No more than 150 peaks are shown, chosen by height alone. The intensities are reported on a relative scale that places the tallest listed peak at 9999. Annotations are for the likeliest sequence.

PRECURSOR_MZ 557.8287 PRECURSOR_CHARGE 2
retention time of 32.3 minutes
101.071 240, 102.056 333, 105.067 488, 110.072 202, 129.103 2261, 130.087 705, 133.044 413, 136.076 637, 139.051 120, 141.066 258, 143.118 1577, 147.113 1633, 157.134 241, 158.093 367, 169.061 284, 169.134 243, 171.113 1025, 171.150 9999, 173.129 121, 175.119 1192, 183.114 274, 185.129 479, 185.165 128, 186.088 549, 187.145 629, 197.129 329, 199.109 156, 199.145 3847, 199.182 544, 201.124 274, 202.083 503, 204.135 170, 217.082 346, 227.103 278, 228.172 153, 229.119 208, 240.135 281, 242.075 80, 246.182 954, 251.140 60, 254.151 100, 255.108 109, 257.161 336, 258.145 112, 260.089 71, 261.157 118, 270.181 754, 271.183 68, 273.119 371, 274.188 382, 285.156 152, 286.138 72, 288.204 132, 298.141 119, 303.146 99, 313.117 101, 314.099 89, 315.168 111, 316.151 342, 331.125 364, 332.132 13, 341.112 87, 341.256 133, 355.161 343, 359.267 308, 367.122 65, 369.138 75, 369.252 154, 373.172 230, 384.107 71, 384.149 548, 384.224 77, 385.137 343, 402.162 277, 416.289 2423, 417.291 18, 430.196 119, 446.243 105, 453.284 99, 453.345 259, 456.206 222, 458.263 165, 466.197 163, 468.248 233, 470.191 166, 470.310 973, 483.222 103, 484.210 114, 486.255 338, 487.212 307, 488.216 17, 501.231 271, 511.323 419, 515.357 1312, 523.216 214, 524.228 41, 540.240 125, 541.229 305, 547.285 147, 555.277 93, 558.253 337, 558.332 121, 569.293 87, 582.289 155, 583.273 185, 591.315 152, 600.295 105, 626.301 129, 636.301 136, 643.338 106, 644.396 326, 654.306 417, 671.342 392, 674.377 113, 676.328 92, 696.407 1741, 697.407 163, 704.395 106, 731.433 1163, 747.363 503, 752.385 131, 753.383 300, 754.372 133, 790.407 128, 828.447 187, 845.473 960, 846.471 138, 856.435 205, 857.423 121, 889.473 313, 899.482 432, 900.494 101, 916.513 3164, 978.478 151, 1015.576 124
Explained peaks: 102.056 immonium E, 129.103 y1-H2O, 130.087 y1-NH3, 147.113 y1, 158.093 internal AN-CO, 171.150 a2, 186.088 internal AN, 199.145 b2, 201.124 internal EV-CO, 202.083 internal NS, 217.082 internal SE, 228.172 y2-H2O, 229.119 internal EV, 246.182 y2, 255.108 internal ANS-H2O, 270.181 b3, 271.183 b3 M+1, 273.119 internal ANS, 285.156 internal VAN, 286.138 internal EVG, 298.141 internal SEV-H2O, 313.117 internal NSE-H2O, 316.151 internal SEV, 331.125 internal NSE, 341.256 y3-H2O, 359.267 y3, 369.252 internal VGLV, 373.172 internal SEVG, 384.224 b4, 402.162 internal ANSE, 416.289 y4, 417.291 y4 M+1, 430.196 internal NSEV, 515.357 y5, 582.289 b6-H2O, 583.273 b6-NH3, 600.295 b6, 644.396 y6, 731.433 y7, 828.447 y8-NH3, 845.473 y8, 846.471 y8 M+1, 899.482 y9-NH3, 916.513 y9, 1015.576 y10
Proposed peptide: VVANSEVGLVK
Confidence: 99%
Calculated monoisotopic mass: 1113.6394 Da
Matched intensity: 60%
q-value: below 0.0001
Protein match: FecR protein domain-containing protein (HMPREF9195_01861, A0AA87TEE5)
Protein positions: 575-585
Order taken from the database: none
Further peaks fit a co-eluting peptide: GLSC[Carbamidomethyl]PEPVVR, charge 2, m/z 557.29; its peaks: 171.113 b2, 175.119 y1, 258.145 b3, 274.188 y2, 470.310 y4, 696.407 y6, 856.435 y7

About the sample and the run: Sample conditions: material: cell pellet. Protease: trypsin. These spectra were measured on Q Exactive.